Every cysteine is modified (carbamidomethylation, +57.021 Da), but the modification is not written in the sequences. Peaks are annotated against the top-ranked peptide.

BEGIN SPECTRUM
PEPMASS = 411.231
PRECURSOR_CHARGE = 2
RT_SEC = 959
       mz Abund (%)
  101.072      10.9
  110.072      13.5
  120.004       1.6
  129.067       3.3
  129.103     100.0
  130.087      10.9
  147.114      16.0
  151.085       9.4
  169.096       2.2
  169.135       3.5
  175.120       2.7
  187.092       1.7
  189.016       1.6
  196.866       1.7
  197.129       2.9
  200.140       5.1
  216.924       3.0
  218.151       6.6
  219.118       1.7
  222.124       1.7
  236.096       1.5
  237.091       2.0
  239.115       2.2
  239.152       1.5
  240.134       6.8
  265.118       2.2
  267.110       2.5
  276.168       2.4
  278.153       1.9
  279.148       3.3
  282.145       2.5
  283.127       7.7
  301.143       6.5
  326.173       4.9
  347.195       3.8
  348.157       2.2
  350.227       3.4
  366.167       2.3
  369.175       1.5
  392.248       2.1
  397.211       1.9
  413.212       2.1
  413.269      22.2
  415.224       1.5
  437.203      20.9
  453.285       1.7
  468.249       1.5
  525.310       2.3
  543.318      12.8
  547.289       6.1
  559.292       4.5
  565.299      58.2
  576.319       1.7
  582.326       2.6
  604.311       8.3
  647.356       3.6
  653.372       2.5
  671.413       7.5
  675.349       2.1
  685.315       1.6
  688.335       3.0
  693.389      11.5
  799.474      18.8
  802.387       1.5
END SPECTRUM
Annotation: a2 at 101.072 | b2 at 129.067 | y1-H2O at 129.103 | y1-NH3 at 130.087 | y1 at 147.114 | b4-NH3^2+ at 169.096 | y2-H2O at 200.140 | y2 at 218.151 | b3-H2O at 239.152 | b3-NH3 at 240.134 | int. PVE(na) at 348.157 | y3 at 369.175 | b5 at 453.285 | y4 at 468.249 | y5-H2O at 547.289 | y5 at 565.299 | a6 at 576.319 | b6 at 604.311 | a7 at 647.356 | b7 at 675.349 | y6 at 693.389
First choice: GAKPVEAK, carrying a sodium ion in place of a proton (+21.982 Da) at an undetermined site
Chance of being right: 90%
Could also be: n/a
Organism: Candida albicans

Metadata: Sample organism: Candida albicans. The sample: material: isolated mitochondria; extract: FASP trypsin digest. The protein sample was treated with trypsin for digestion. MS/MS on LTQ Orbitrap Elite, fragmentation by HCD.